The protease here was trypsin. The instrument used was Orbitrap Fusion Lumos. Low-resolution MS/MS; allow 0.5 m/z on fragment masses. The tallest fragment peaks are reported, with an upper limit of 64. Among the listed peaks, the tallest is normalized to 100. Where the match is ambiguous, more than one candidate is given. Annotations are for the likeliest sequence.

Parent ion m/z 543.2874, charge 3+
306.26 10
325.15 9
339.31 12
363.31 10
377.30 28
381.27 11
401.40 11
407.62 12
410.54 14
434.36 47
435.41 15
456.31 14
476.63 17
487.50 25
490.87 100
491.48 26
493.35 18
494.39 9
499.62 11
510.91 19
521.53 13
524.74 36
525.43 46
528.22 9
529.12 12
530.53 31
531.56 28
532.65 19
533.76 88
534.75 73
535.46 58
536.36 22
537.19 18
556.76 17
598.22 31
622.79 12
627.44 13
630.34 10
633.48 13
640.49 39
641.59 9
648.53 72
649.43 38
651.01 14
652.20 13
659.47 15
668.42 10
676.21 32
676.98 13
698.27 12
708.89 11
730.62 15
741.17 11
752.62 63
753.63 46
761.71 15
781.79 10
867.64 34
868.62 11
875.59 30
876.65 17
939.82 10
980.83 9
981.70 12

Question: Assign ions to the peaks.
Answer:
381.27  y7²⁺
434.36  y4
435.41  y4 isotope
490.87  b8²⁺
493.35  b4
535.46  y5
536.36  y5 isotope
598.22  b10²⁺
640.49  b5
641.59  b5 isotope
648.53  y6
649.43  y6 isotope
761.71  y7
867.64  b7
868.62  b7 isotope
875.59  y8
876.65  y8 isotope
980.83  b8

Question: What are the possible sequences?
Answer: HNLQFINILTDDGK, probability 98%

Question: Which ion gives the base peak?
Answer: m/z 490.87 is b8²⁺: the first 8 residues (HNLQFINI), charge 2+.

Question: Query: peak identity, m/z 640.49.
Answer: The peak at m/z 640.49 is b5: the first 5 residues (HNLQF), charge 1+.

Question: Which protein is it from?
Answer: Valine--tRNA ligase, mitochondrial (SELMODRAFT_148024, D8RL11), residues 305 to 318; the same sequence is also encoded elsewhere (other genes: 1).

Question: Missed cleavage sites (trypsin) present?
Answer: No site was missed.